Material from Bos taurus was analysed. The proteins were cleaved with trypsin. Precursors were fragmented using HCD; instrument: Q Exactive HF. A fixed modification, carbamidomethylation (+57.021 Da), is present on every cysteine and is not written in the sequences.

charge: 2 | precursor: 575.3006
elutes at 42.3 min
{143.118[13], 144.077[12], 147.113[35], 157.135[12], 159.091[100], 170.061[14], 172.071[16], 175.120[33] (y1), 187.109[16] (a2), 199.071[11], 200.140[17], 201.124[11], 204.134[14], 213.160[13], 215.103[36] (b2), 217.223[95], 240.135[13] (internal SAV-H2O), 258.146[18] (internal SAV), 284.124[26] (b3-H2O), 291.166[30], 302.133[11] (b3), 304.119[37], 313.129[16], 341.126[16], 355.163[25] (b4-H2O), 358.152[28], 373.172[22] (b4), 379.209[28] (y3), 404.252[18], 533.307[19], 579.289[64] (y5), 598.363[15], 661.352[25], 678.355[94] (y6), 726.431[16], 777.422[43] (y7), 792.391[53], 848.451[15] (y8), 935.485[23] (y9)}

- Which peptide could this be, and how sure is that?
  VDSAVVAEFGR (0.99)
Likely co-fragmented peptide: NGWMEQISGK, 2+, precursor 575.27. Ions: y1 147.113, b2 172.071, y2 204.134, y3 291.166, b3 358.152, y4 404.252, y6 661.352, y7 792.391